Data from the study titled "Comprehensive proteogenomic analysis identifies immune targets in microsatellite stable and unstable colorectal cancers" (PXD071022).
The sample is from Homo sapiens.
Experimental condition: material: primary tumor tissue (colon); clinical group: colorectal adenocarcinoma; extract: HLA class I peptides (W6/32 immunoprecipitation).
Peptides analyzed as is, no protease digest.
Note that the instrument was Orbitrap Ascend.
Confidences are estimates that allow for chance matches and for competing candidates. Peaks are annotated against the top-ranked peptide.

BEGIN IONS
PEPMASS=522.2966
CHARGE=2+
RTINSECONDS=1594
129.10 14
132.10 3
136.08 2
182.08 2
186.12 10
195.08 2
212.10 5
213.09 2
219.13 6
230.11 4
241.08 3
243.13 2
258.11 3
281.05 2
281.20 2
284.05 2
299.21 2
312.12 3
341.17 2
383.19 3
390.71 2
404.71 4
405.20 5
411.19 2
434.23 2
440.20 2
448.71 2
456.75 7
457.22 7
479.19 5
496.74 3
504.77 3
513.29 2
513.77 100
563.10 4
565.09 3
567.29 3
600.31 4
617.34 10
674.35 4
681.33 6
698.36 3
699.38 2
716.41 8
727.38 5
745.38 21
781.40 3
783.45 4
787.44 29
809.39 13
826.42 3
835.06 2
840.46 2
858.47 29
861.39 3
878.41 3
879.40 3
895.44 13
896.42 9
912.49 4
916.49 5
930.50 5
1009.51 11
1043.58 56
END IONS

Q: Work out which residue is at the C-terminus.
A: It is leucine or isoleucine (L/I).

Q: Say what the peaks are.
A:
132.10 y1
674.35 y5
745.38 y6
858.47 y7
186.12 b2
299.21 b3
783.45 b7
912.49 b8
456.75 b8(2+)
243.13 y2-H2O
727.38 y6-H2O
840.46 y7-H2O
281.20 b3-H2O
513.29 p-H2O(2+)
1043.58 p

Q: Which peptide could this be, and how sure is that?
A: GKIARQEEL
Estimated probability: 0.99
Other candidates: nothing close
Apparently also in the isolation window: QEAVRNQSL (2+, m/z 522.78): y2 219.13, b2 258.11, y5 617.34, b6 698.36, y6 716.41, y7 787.44, b7 826.42, y8 916.49